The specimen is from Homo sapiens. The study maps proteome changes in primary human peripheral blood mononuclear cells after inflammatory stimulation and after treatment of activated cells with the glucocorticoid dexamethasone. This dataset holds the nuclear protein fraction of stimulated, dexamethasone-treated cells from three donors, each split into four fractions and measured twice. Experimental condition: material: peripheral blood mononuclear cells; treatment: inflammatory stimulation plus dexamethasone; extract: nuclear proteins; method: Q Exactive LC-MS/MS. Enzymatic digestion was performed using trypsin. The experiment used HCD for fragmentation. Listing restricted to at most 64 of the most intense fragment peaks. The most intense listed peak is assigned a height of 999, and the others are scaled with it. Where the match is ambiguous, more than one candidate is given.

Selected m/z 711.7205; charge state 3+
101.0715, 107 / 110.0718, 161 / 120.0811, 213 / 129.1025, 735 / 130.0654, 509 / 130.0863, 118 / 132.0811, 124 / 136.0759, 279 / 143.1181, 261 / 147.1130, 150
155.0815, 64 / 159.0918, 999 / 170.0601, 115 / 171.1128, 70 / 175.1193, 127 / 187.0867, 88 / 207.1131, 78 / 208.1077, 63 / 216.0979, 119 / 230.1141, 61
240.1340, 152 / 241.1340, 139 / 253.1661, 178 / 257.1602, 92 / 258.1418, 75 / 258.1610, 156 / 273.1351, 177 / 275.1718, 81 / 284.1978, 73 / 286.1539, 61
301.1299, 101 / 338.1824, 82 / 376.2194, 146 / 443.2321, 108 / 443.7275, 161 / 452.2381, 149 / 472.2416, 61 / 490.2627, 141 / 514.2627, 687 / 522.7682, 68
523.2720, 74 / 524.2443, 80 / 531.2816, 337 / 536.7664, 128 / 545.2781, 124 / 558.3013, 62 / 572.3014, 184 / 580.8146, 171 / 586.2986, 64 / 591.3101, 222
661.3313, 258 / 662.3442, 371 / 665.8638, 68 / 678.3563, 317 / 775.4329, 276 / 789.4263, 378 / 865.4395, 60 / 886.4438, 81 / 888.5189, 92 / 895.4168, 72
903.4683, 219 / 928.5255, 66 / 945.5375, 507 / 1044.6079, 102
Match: IREDFKNWVGILATNTQK, probability 99%
PTMs: none
Calculated monoisotopic mass: 2132.1378 Da
Explained intensity: 68%
Species: Homo sapiens
Observed mass: 2132.140 Da
Order not shown by the fragments: I1-D4
Ions assigned: 147.1130: y1, 275.1718: y2, 376.2194: y3, 490.2627: y4, 591.3101: y5, 662.3442: y6, 775.4329: y7, 888.5189: y8, 945.5375: y9, 1044.6079: y10, 514.2627: b4, 661.3313: b5, 789.4263: b6, 903.4683: b7, 452.2381: b7++, 545.2781: b8++, 129.1025: y1-H2O, 130.0863: y1-NH3, 257.1602: y2-H2O, 258.1418: y2-NH3, 253.1661: b2-NH3, 886.4438: b7-NH3, 443.2321: b7-H2O++, 443.7275: b7-NH3++, 536.7664: b8-NH3++, 586.2986: b9-NH3++, 143.1181: internal GI-CO, 171.1128: internal GI, 216.0979: internal TN, 230.1141: internal TQ, 273.1351: internal NW-CO, 284.1978: internal GIL, 286.1539: internal RE, 301.1299: internal NW, 101.0715: imm Q, 120.0811: imm F, 159.0918: imm W